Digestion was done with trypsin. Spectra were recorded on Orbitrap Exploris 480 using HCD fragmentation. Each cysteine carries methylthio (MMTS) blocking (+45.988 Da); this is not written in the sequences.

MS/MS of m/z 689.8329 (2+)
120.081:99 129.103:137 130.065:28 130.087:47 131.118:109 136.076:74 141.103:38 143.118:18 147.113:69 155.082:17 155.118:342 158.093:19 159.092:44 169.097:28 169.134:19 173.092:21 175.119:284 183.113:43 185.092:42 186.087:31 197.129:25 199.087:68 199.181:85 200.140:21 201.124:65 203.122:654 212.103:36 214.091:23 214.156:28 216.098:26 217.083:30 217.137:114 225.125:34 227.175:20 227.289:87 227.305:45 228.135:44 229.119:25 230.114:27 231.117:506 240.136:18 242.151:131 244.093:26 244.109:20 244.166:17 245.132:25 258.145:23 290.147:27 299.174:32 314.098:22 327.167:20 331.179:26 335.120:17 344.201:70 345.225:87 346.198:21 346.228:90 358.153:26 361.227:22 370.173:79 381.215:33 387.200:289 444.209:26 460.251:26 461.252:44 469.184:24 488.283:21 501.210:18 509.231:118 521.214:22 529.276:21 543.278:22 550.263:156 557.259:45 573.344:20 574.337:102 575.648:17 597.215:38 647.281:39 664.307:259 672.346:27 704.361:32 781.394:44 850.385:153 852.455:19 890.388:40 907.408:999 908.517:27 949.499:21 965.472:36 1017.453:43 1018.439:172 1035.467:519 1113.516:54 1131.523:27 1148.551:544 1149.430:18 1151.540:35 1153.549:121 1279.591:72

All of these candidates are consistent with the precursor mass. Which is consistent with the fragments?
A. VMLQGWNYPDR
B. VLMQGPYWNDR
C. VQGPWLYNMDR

Candidate A. Matched b and y ions per candidate: 13 for A, 8 for B and 5 for C.

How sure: almost certain, 99%
Peak annotations:
175.119: y1
290.147: y2
387.200: y3
550.263: y4
664.307: y5
850.385: y6
907.408: y7
1035.467: y8
1148.551: y9
1279.591: y10
231.117: b2
344.201: b3
529.276: b5
158.093: y1-NH3
370.173: y3-NH3
647.281: y5-NH3
890.388: y7-NH3
1017.453: y8-H2O
1018.439: y8-NH3
509.231: y8-H2O^2
1131.523: y9-NH3
203.122: a2
186.087: QG internal
214.156: LQ-CO internal
217.137: ML-CO internal
242.151: LQ internal
244.109: GW internal
245.132: ML internal
299.174: LQG internal
358.153: GWN internal
521.214: GWNY internal
136.076: Imm-Y
159.092: Imm-W